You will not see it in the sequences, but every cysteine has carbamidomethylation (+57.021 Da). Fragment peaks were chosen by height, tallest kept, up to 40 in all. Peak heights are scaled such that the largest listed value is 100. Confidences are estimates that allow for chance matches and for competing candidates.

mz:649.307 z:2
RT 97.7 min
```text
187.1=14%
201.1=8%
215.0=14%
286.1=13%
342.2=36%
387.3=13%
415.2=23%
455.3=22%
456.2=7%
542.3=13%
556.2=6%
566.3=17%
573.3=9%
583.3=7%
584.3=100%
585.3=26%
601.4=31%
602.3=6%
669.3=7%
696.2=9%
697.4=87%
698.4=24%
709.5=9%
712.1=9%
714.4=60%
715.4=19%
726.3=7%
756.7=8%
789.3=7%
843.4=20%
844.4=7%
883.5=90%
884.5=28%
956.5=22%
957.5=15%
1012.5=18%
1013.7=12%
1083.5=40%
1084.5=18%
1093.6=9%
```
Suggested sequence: DVAEWLEIHGE (0.99)
Modified residues: none
Formula: C58H84N14O20
Cleavages seen: 8 of 10
Taxon: Schizosaccharomyces pombe
Annotation: 342.2 = y3 | 455.3 = y4 | 584.3 = y5 | 697.4 = y6 | 883.5 = y7 | 1012.5 = y8 | 1083.5 = y9 | 542.3 = y9(2+) | 215.0 = b2 | 286.1 = b3 | 415.2 = b4 | 601.4 = b5 | 714.4 = b6 | 843.4 = b7 | 956.5 = b8 | 1093.6 = b9 | 566.3 = y5-H2O | 583.3 = b5-H2O | 387.3 = a4 | 573.3 = a5 | 187.1 = a2 or y2-H2O | 456.2 = y4 13C | 585.3 = y5 13C | 602.3 = b5 13C | 698.4 = y6 13C | 715.4 = b6 13C | 844.4 = b7 13C | 884.5 = y7 13C | 957.5 = b8 13C | 1013.7 = y8 13C | 1084.5 = y9 13C

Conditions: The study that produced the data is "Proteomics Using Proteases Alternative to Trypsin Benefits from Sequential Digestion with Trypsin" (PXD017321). The material is from Schizosaccharomyces pombe OY26. The sample: strain: oy26; material: whole cell lysate; extract: in-gel digest with AspN. The sample was digested using Asp-N. Instrument: LTQ Orbitrap Elite, CID. Fragment m/z values are accurate only to about 0.5.